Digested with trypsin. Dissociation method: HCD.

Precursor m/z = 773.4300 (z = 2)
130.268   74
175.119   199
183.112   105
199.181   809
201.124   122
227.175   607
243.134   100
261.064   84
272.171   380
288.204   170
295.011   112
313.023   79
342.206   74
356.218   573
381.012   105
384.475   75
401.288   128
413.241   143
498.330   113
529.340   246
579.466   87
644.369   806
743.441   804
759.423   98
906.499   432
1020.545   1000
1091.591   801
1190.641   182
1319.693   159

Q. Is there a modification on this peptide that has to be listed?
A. No, there is none to report.

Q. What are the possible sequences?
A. LLEVANYVDQLLR
Confidence: 0.90

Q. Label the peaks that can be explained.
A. y1 = 175.119; a2 = 199.181; b2 = 227.175; LE internal = 243.134; y2 = 288.204; b3 = 356.218; y3 = 401.288; LEVA internal = 413.241; y4 = 529.340; y5 = 644.369; y6 = 743.441; y7 = 906.499; y8 = 1020.545; y9 = 1091.591; y10 = 1190.641; y11 = 1319.693